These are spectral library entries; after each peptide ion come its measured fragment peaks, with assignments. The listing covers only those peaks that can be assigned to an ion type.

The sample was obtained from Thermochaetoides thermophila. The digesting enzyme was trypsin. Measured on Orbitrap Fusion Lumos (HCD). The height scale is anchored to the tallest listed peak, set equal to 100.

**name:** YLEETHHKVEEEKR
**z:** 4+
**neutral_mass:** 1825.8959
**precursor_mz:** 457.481
Peak m/z, rel_int, ion
215.139, 26.71, int. LE-CO
231.098, 12.66, int. ET
243.133, 16.81, int. LE
249.159, 100.00, a2
275.125, 11.66, int. HH
277.155, 19.47, b2
303.214, 18.66, y2
459.256, 18.49, y7++
517.589, 48.49, y12+++
527.785, 43.36, y8++
555.285, 46.80, y13+++
561.299, 30.79, y4
646.836, 29.05, y10++
690.342, 44.92, y5
702.356, 23.78, y11-H2O++
711.361, 35.99, y11++
775.882, 45.87, y12++
789.411, 58.94, y6
917.502, 24.88, y7
//
Match probability: 0.99

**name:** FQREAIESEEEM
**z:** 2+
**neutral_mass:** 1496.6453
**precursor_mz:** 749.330
Peak m/z, rel_int, ion
199.071, 15.38, int. ES-H2O
217.082, 28.70, int. ES
241.081, 38.86, int. EE-H2O
259.093, 33.67, int. EE
261.090, 50.42, y2-H2O
346.125, 27.15, int. ESE
604.319, 18.81, a5
632.315, 29.86, b5
717.405, 38.27, a6
745.399, 55.69, b6
874.443, 100.00, b7
961.482, 21.41, b8
1062.521, 28.04, a9
1090.518, 90.70, b9
1191.563, 26.82, a10
1219.556, 79.18, b10
1222.522, 20.70, y10
1348.609, 28.49, b11
//
Match probability: 0.99

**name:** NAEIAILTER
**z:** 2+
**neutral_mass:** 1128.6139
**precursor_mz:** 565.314
Peak m/z, rel_int, ion
185.128, 4.40, int. IA
186.087, 51.42, b2
197.128, 4.55, int. LT-H2O
201.087, 4.04, int. AE
215.139, 6.61, int. LT
243.134, 3.12, int. EI
287.135, 4.90, a3
296.161, 2.77, int. AEI-H2O
297.120, 3.18, b3-H2O
298.103, 8.83, b3-NH3
304.163, 3.09, y2
314.171, 5.01, int. AEI
315.130, 45.95, b3
388.183, 2.21, y3-NH3
405.209, 14.16, y3
411.188, 4.00, b4-NH3
428.215, 6.82, b4
482.225, 3.81, b5-NH3
499.251, 6.33, b5
501.268, 3.14, y4-NH3
518.293, 32.86, y4
631.377, 38.16, y5
702.414, 100.00, y6
815.498, 77.59, y7
926.529, 6.77, y8-H2O
944.540, 58.20, y8
1015.575, 4.45, y9
//
Match probability: 0.99